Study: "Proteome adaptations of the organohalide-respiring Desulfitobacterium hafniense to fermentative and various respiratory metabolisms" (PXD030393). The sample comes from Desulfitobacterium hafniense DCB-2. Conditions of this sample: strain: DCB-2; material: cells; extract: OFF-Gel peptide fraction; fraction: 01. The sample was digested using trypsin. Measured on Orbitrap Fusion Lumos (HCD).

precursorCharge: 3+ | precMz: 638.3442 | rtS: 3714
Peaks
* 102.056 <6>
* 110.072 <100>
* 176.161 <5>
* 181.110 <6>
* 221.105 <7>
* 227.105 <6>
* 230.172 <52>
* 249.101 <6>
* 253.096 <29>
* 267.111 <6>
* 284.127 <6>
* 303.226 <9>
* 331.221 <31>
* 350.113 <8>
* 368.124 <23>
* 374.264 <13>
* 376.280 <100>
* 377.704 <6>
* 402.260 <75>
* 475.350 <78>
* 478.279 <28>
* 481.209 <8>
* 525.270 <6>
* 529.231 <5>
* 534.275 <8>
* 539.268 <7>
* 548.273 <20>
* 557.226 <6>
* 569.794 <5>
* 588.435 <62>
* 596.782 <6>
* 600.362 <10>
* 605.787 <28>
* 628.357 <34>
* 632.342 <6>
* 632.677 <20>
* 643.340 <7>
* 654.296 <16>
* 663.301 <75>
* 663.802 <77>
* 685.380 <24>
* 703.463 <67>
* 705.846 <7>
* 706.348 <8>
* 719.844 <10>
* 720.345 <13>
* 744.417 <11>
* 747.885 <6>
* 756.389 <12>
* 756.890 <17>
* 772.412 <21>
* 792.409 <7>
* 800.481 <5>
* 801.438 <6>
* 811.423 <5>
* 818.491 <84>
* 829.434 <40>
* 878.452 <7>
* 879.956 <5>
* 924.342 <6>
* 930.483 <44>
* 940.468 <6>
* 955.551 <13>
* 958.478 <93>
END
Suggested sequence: (+229.16)-TAPEGSGEHDDLVK(+229.16) - secure, 99%
Precursor mass error: +8.6 ppm | Share of listed intensity explained: 93% | Bonds covered: 12 of 13 | Protein: Signal peptidase I (Dhaf_3289, B8G2F7)
Fragment ions: 376.280: y_1 | 475.350: y_2 | 588.435: y_3 | 703.463: y_4 | 818.491: y_5 | 955.551: y_6 | 478.279: y_6++ | 643.340: y_10++ | 756.389: y_12++ | 331.221: b_1 | 402.260: b_2 | 628.357: b_4 | 685.380: b_5 | 772.412: b_6 | 829.434: b_7 | 958.478: b_8 | 548.273: b_9++ | 605.787: b_10++ | 663.301: b_11++ | 719.844: b_12++ | 800.481: y_5-H2O | 811.423: b_7-H2O | 940.468: b_8-H2O | 539.268: b_9-H2O++ | 596.782: b_10-H2O++ | 654.296: b_11-H2O++ | 303.226: a_1 | 374.264: a_2 | 600.362: a_4 | 744.417: a_6 | 801.438: a_7 | 930.483: a_8 | 632.342: prec-H2O+++ | 632.677: prec-NH3+++ | 227.105: int. PE | 249.101: int. EH-H2O | 253.096: int. HD | 267.111: int. EH | 284.127: int. PEG | 368.124: int. HDD | 481.209: int. HDDL | 557.226: int. PEGSGE | 102.056: E immonium | 110.072: H immonium | 230.172: whole tag | 663.802: b_11++ 13C | 720.345: b_12++ 13C | 756.890: y_12++ 13C